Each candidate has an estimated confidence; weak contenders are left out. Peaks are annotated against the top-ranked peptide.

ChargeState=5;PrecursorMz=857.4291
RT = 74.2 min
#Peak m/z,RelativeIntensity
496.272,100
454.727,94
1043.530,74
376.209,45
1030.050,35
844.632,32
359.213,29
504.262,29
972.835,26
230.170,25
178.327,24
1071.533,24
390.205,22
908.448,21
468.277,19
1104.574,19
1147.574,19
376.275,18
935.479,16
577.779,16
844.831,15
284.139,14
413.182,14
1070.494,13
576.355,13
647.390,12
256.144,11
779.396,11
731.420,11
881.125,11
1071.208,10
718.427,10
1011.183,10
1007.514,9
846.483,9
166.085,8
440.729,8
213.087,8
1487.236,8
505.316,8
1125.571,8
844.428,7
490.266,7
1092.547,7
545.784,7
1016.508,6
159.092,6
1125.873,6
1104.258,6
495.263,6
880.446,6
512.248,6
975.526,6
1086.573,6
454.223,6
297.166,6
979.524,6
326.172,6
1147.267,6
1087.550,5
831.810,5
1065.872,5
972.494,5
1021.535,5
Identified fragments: [(496.272, "b2"), (454.727, "b5++"), (1030.050, "y14++"), (844.632, "p-CH4SO^5"), (359.213, "b1"), (504.262, "b6++"), (230.170, "cleaved tag"), (1071.533, "p++++"), (390.205, "b4++"), (908.448, "b5"), (468.277, "a2"), (1104.574, "y8"), (376.275, "y1"), (935.479, "y19+++"), (577.779, "b7++"), (844.831, "p-CH4SO^5 13C"), (284.139, "int PW"), (413.182, "int PWE"), (576.355, "y3"), (647.390, "y4"), (256.144, "int PW-CO"), (779.396, "b4"), (731.420, "y9++"), (881.125, "y18+++"), (718.427, "y5"), (1007.514, "b6"), (846.483, "y6"), (213.087, "int PD"), (505.316, "y2"), (159.092, "immonium W"), (880.446, "a5"), (512.248, "int PWEV"), (975.526, "y7"), (1086.573, "y8-H2O"), (297.166, "b3++"), (979.524, "a6"), (326.172, "int PDL"), (1087.550, "y15++"), (1021.535, "y14-NH3++")]
Call: (+229.16)-EHPWEVM(+15.99)PDLYFYR(+0.98)DPEEIEK(+229.16)EEQAAAEK(+229.16)
How sure: medium
Other possibilities: (+229.16)-EHPWEVM(+15.99)PDLYFYRDPEEIEK(+229.16)EEQAAAEK(+229.16) selected as M+1 (very low)
Deamidation and a 13C precursor both add about 1 Da.
Observed mass: 4282.109 Da

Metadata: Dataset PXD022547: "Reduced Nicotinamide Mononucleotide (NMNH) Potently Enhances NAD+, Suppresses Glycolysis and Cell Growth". This one is from Homo sapiens. Recorded for this sample: material: cultured cells. Proteins were proteolysed with trypsin. Note that the data were acquired on Orbitrap Fusion Lumos with HCD fragmentation.